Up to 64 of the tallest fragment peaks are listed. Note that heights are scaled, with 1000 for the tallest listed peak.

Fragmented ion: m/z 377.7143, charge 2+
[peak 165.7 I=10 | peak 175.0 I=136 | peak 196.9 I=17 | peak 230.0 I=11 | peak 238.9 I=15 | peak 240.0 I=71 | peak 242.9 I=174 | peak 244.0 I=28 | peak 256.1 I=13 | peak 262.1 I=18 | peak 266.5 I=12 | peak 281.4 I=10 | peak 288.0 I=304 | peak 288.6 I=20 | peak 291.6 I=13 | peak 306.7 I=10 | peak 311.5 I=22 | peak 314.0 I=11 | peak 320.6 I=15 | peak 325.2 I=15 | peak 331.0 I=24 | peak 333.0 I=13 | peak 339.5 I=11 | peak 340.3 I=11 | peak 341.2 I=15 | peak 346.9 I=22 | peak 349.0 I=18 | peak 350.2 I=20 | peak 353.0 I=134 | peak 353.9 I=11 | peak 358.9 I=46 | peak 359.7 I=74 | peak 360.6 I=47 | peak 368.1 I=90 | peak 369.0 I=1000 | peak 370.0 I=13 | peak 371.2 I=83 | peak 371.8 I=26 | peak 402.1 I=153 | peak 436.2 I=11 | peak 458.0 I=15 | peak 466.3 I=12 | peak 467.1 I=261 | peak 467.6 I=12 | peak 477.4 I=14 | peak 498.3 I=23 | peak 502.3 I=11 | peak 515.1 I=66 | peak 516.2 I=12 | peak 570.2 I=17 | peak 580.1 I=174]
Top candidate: PSGGAPIR
Reliability: unlikely
Ions assigned:
mz,ion
175.0,y1
288.0,y2
467.1,b6
580.1,b7
368.1,y3-NH3
369.0,precursor-H2O(2+)

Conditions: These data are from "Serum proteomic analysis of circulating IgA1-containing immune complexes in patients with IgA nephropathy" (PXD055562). The sample originates from Homo sapiens. The study asks which serum proteins travel with IgA1 in circulating immune complexes in IgA nephropathy. Serum IgA1 from patients and healthy controls was purified and separated by size exclusion chromatography into three molecular forms: immune complexes, polymeric IgA1 and monomeric IgA1. Each form was proteolytically digested and its proteome profiled by LC-MS. The protease used was trypsin. MS used: LTQ Orbitrap Velos. Low-resolution MS/MS; allow 0.5 m/z on fragment masses.